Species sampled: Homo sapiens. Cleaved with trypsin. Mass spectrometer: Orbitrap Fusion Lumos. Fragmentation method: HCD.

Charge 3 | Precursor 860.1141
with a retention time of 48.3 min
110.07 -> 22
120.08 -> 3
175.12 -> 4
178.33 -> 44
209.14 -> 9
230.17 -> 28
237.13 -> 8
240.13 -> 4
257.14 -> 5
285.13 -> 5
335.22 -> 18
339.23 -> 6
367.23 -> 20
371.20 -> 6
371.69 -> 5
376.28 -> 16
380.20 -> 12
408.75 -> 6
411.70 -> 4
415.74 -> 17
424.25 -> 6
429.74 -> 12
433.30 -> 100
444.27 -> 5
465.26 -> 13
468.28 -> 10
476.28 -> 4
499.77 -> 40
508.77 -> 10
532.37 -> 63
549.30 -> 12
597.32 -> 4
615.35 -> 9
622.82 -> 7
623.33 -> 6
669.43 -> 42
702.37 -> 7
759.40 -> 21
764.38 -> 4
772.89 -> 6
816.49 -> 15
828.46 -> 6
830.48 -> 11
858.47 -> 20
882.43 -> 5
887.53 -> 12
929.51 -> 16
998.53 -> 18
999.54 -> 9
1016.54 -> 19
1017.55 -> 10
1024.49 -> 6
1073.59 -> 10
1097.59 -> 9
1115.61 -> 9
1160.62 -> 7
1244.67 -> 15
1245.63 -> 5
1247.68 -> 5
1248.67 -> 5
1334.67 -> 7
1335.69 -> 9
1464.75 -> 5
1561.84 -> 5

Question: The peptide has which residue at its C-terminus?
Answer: Lysine, i.e. K.

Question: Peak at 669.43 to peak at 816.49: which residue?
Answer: The gap is 147.06, which matches phenylalanine (F), residue mass 147.07.

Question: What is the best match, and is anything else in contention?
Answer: [TMT6plex]-HTFSGVASVESSSGEAFHVGK[TMT6plex], 0.99

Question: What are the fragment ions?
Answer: imm H 110.07, imm F 120.08, internal HV-28 209.14, cleaved tag 230.17, internal HV 237.13, internal FH-28 257.14, internal FH 285.13, y4^2 335.22, a1 339.23, b1 367.23, b5-18^2 371.20, y1 376.28, b5^2 380.20, y5^2 408.75, b6^2 429.74, y2 433.30, y6^2 444.27, b7^2 465.26, b2 468.28, b8-18^2 499.77, b8^2 508.77, y3 532.37, b9-18^2 549.30, b3 615.35, b10^2 622.82, y4 669.43, b4 702.37, b5 759.40, b14-18^2 772.89, y5 816.49, a6 830.48, b6 858.47, y6 887.53, b7 929.51, b8-18 998.53, y7-17 999.54, b8 1016.54, y8 1073.59, b9-18 1097.59, b9 1115.61, y9 1160.62